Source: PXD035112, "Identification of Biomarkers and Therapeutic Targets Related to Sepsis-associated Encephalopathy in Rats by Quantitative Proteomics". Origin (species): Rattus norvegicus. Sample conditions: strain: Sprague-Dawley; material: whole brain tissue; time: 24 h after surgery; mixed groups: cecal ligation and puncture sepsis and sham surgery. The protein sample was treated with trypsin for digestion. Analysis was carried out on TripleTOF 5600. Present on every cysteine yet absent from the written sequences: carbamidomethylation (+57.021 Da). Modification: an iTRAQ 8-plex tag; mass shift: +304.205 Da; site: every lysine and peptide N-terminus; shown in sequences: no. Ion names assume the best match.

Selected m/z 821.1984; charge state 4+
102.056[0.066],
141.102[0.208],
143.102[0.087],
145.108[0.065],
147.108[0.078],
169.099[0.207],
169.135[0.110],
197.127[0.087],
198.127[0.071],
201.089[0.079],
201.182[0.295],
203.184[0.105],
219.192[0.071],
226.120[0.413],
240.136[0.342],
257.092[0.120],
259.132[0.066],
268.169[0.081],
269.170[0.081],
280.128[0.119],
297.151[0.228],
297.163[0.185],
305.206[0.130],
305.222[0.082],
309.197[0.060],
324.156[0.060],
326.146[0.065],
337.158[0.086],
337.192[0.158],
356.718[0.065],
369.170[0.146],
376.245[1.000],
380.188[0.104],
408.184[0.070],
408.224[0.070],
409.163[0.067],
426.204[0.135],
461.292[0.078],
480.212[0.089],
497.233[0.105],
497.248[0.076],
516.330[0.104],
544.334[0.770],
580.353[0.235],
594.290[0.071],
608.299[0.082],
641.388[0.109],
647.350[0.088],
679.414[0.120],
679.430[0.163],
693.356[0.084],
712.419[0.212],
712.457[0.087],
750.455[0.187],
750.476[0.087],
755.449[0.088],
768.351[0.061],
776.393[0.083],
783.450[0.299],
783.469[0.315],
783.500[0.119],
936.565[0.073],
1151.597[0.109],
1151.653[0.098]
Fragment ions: y2 = 580.353 | y3 = 679.430 | y4 = 750.476 | y6 = 936.565 | b1 = 376.245 | b3 = 544.334 | b4 = 641.388 | b5 = 712.419 | b6 = 783.469 | b10 = 1151.653 | internal PAPAA = 408.224 | internal PQAEA = 497.233 | imm E = 102.056
Top hit: APAPAAPAAEPQAEAPVASSEQSVAVKE (probable, 90%)
Calculated mass: 3280.7401 Da; Explained intensity: 35%; Bonds covered: 10 of 27; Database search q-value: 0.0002; Organism: Rattus norvegicus; Precursor neutral mass: 3280.764 Da; Stretches of unproven order: P2-A3, P7-E10, P11-Q22, S23-V24, K27-E28